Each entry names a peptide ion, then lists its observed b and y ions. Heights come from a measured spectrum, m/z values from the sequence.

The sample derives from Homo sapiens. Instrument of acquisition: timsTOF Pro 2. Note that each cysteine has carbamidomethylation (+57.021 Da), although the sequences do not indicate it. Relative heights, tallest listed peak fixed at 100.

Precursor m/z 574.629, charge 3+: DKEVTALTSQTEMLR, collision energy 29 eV
mz[1303.6376]=7 (b12+)
mz[1078.5562]=8 (y9+)
mz[1073.5474]=11 (b10+)
mz[965.4720]=27 (y8+)
mz[945.4888]=12 (b9+)
mz[864.4244]=35 (y7+)
mz[858.4567]=23 (b8+)
mz[777.3923]=52 (y6+)
mz[774.3847]=5 (b14++)
mz[757.4091]=30 (b7+)
mz[652.3224]=13 (b12++)
mz[649.3338]=100 (y5+)
mz[644.3250]=73 (b6+)
mz[587.8011]=23 (b11++)
mz[575.3002]=15 (y10++)
mz[573.2878]=13 (b5+)
mz[548.2861]=46 (y4+)
mz[539.7817]=22 (y9++)
mz[537.2773]=19 (b10++)
mz[483.2397]=21 (y8++)
mz[473.2480]=7 (b9++)
mz[472.2402]=12 (b4+)
mz[429.7320]=18 (b8++)
mz[419.2435]=26 (y3+)
mz[389.1998]=17 (y6++)
mz[379.2082]=11 (b7++)
mz[373.1718]=15 (b3+)
mz[288.2030]=24 (y2+)

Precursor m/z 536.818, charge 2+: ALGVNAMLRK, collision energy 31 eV
mz[1001.5925]=12 (y9+)
mz[926.5240]=4 (b9+)
mz[888.5084]=72 (y8+)
mz[831.4869]=37 (y7+)
mz[732.4185]=100 (y6+)
mz[657.3389]=11 (b7+)
mz[618.3755]=34 (y5+)
mz[547.3384]=19 (y4+)
mz[455.2613]=16 (b5+)
mz[416.2980]=18 (y3+)
mz[341.2183]=4 (b4+)
mz[303.2139]=9 (y2+)
mz[242.1499]=14 (b3+)

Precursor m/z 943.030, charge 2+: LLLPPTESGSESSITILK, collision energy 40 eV
mz[1545.8007]=16 (y15+)
mz[1448.7479]=19 (y14+)
mz[1121.6049]=32 (y11+)
mz[995.5408]=49 (b10+)
mz[890.5193]=35 (y8+)
mz[851.4873]=81 (b8+)
mz[764.4553]=46 (b7+)
mz[635.4127]=62 (b6+)
mz[587.4127]=100 (y5+)
mz[437.3122]=75 (b4+)
mz[373.2809]=64 (y3+)
mz[340.2595]=96 (b3+)
mz[260.1969]=80 (y2+)
mz[227.1754]=77 (b2+)

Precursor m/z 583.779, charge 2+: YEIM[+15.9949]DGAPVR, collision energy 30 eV
mz[1003.4877]=41 (y9+)
mz[874.4451]=34 (y8+)
mz[796.3182]=9 (b7+)
mz[761.3610]=77 (y7+)
mz[668.2596]=50 (b5+)
mz[614.3256]=44 (y6+)
mz[553.2327]=31 (b4+)
mz[499.2987]=37 (y5+)
mz[442.2773]=33 (y4+)
mz[406.1973]=51 (b3+)
mz[371.2401]=38 (y3+)
mz[293.1132]=100 (b2+)
mz[274.1874]=75 (y2+)

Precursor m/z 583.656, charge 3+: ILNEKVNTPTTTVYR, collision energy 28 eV
mz[1151.6055]=25 (y10+)
mz[1052.5371]=18 (y9+)
mz[938.4942]=18 (y8+)
mz[912.5149]=39 (b8+)
mz[837.4465]=63 (y7+)
mz[818.4387]=56 (y14++)
mz[811.4672]=32 (b7+)
mz[761.8967]=97 (y13++)
mz[740.3937]=41 (y6+)
mz[704.8752]=50 (y12++)
mz[697.4243]=19 (b6+)
mz[640.3539]=31 (y11++)
mz[639.3461]=100 (y5+)
mz[538.2984]=22 (y4+)
mz[505.2875]=37 (b9++)
mz[470.2609]=13 (b4+)
mz[469.7507]=53 (y8++)
mz[456.7611]=91 (b8++)
mz[437.2507]=24 (y3+)
mz[419.2269]=68 (y7++)
mz[341.2183]=37 (b3+)
mz[338.1823]=32 (y2+)
mz[227.1754]=32 (b2+)

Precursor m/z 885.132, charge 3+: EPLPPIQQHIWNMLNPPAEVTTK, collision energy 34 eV
mz[1157.6042]=64 (y20++)
mz[1069.5887]=26 (y10+)
mz[956.5048]=55 (y9+)
mz[939.9802]=54 (y16++)
mz[906.4667]=58 (b15++)
mz[903.4935]=34 (b8+)
mz[875.9509]=100 (y15++)
mz[849.4453]=65 (b14++)
mz[842.4618]=59 (y8+)
mz[807.4214]=25 (y14++)
mz[745.4091]=51 (y7+)
mz[727.3830]=51 (b12++)
mz[670.3615]=80 (b11++)
mz[648.3563]=87 (y6+)
mz[448.2766]=71 (y4+)
mz[227.1026]=76 (b2+)

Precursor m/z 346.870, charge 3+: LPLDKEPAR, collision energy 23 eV
mz[828.4574]=41 (y7+)
mz[715.3734]=100 (y6+)
mz[600.3464]=24 (y5+)
mz[472.2514]=41 (y4+)
mz[463.2587]=80 (y8++)
mz[414.7323]=63 (y7++)
mz[343.2088]=75 (y3+)
mz[300.6768]=22 (y5++)

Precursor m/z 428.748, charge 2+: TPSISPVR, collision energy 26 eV
mz[755.4410]=53 (y7+)
mz[658.3882]=75 (y6+)
mz[583.3086]=51 (b6+)
mz[571.3562]=100 (y5+)
mz[458.2722]=45 (y4+)
mz[371.2401]=59 (y3+)
mz[286.1397]=43 (b3+)

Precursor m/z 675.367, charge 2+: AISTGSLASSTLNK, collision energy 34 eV
mz[1165.6060]=17 (y12+)
mz[1089.5786]=12 (b12+)
mz[1078.5739]=24 (y11+)
mz[977.5262]=25 (y10+)
mz[920.5048]=5 (y9+)
mz[875.4469]=21 (b10+)
mz[833.4727]=39 (y8+)
mz[720.3887]=36 (y7+)
mz[649.3515]=14 (y6+)
mz[630.3457]=14 (b7+)
mz[562.3195]=100 (y5+)
mz[475.2875]=22 (y4+)
mz[373.2082]=27 (b4+)
mz[261.1557]=39 (y2+)